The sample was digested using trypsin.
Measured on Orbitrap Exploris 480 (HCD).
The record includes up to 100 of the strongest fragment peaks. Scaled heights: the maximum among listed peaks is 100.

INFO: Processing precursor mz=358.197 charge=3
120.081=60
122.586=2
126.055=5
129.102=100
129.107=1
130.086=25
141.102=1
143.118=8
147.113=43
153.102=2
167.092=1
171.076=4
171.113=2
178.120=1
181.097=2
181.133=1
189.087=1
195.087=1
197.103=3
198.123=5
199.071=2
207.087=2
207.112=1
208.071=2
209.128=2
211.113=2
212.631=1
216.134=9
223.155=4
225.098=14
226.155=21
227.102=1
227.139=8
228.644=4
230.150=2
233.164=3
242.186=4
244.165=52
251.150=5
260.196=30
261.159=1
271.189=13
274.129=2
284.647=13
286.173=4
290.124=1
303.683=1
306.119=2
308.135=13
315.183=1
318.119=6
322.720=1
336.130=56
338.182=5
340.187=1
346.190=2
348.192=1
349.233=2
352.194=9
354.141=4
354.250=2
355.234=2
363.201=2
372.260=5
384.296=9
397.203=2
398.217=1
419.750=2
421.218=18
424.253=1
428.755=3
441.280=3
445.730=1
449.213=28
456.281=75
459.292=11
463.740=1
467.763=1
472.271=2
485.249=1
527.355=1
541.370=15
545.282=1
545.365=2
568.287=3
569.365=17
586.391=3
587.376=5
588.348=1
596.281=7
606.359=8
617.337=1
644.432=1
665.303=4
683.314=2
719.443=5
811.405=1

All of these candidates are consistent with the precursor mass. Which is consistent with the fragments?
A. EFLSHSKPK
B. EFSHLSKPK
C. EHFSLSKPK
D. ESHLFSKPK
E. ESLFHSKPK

ESHLFSKPK, choice D. A count of matched b and y ions gives 8 for A, 8 for B, 8 for C, 13 for D and 9 for E.

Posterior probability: 99%
What each peak is: y1 147.11 | y2 244.17 | y2(2+) 122.59 | y3 372.26 | y4 459.29 | y4(2+) 230.15 | y5 606.36 | y5(2+) 303.68 | y6 719.44 | y7(2+) 428.76 | y7(3+) 286.17 | y8(2+) 472.27 | y8(3+) 315.18 | b3 354.14 | b8(2+) 463.74 | y1-H2O 129.10 | y1-NH3 130.09 | y2-H2O 226.16 | y2-NH3 227.14 | y3-H2O 354.25 | y3-NH3 355.23 | y3-NH3(2+) 178.12 | y4-H2O 441.28 | y5-H2O 588.35 | y7-H2O(2+) 419.75 | b2-H2O 199.07 | b3-H2O 336.13 | b4-H2O 449.21 | b5-H2O 596.28 | b6-H2O 683.31 | b7-H2O 811.41 | a2 189.09 | prec-H2O(3+) 352.19 | SH-CO internal 197.10 | SK-H2O internal 198.12 | SH-H2O internal 207.09 | SK internal 216.13 | HL-CO internal 223.16 | SH internal 225.10 | LF-CO internal 233.16 | HL internal 251.15 | LF internal 261.16 | SHL internal 338.18 | LFS internal 348.19 | FSK internal 363.20 | HLF internal 398.22 | SHLF internal 485.25 | immonium F 120.08